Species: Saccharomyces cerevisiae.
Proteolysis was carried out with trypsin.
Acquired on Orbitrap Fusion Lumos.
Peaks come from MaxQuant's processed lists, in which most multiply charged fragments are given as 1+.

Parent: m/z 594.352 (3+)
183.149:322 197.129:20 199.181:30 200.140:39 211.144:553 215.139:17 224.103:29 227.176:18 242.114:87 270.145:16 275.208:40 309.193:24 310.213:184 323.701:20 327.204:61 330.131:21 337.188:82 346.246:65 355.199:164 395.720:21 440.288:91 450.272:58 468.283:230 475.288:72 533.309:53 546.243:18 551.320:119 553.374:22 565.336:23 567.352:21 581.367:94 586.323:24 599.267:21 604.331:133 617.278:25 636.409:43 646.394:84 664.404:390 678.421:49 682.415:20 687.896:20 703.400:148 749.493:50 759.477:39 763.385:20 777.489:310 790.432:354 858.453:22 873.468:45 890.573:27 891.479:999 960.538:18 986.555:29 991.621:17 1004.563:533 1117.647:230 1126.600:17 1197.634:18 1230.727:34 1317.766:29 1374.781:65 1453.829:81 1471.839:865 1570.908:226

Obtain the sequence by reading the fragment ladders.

Taking the precursor at m/z 594.352 with its charge of 3+, we get a neutral mass of 1780.034 Da.

y ions: C-terminus first, starting mass water plus a proton (19.018):
y2 275.208: +256.190 = a mass that would fit K + K
y3 346.246: +71.038 = A
y4 475.288: +129.042 = E
y5 604.331: +129.043 = E
y6 703.400: +99.069 = V
y7 790.432: +87.032 = S
y8 891.479: +101.047 = T
y9 1004.563: +113.084 = L/I
y10 1117.647: +113.084 = L/I
y11 1230.727: +113.080 = L/I
y12 1317.766: +87.039 = S
y13 1374.781: +57.015 = G
y14 1471.839: +97.058 = P
y15 1570.908: +99.069 = V
Beyond the last y ion, up to the whole peptide (MH+): 210.13 = possibly L/I + P (order not shown)

b ions in order from the N-terminus, measured from a proton (1.007):
b2 211.144: +210.137 = possibly L/I + P (order not shown)
b3 310.213: +99.069 = V
b ion 551.320: +241.107 = a gap (residues unknown)
b ion 664.404: +113.084 = L/I
b ion 777.489: +113.085 = L/I
b ion 890.573: +113.084 = L/I
b ion 991.621: +101.048 = T

So far the sequence reads {210.137}VPGSLLLTSVEEA{256.190}, with masses in place of the unread parts. Read L as L or I.

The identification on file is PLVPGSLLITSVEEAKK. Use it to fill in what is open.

210.137 Da is PL, whose residues add up to 210.137.
256.190 Da is KK, whose residues add up to 256.190.
Whole peptide: calculated 1780.035 Da, measured 1780.034.

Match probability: 99%
Ion assignments: 183.149 a2 | 197.129 int VP | 199.181 int LL-CO | 200.140 int AK | 211.144 b2 | 215.139 int IT | 224.103 int PGS-H2O | 227.176 int LL | 242.114 int PGS | 275.208 y2 | 310.213 b3 | 330.131 int EEA | 346.246 y3 | 355.199 int PGSL | 395.720 y7^2 | 468.283 int PGSLL | 475.288 y4 | 533.309 b6-H2O | 551.320 b6 | 581.367 int PGSLLI | 586.323 y5-H2O | 604.331 y5 | 636.409 a7 | 646.394 b7-H2O | 664.404 b7 | 687.896 y13^2 | 703.400 y6 | 749.493 a8 | 759.477 b8-H2O | 777.489 b8 | 790.432 y7 | 873.468 y8-H2O | 890.573 b9 | 891.479 y8 | 986.555 y9-H2O | 991.621 b10 | 1004.563 y9 | 1117.647 y10 | 1230.727 y11 | 1317.766 y12 | 1374.781 y13 | 1453.829 y14-H2O | 1471.839 y14 | 1570.908 y15